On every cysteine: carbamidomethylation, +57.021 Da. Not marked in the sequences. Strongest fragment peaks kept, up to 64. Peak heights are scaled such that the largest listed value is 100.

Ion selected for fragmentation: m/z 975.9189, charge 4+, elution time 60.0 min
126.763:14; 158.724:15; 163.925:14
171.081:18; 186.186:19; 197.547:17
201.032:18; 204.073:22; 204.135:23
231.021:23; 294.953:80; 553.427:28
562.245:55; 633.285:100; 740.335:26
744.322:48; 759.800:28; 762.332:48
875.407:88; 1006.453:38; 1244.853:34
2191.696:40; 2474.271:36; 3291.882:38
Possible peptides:
* NTDNAWMETEAVNYHDETGEIMDNLMLEAGDDAGK as its M+1 isotope, low
Precursor neutral mass: 3899.646 Da (M+1 peak)
Explained peaks:
y2: 204.135
y6: 562.245
y7: 633.285
y14^2+: 740.335
y8-18: 744.322
y8: 762.332
y9: 875.407
y10: 1006.453

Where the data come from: The specimen is from Homo sapiens. Proteolytic enzyme: trypsin. Fragmentation type: HCD.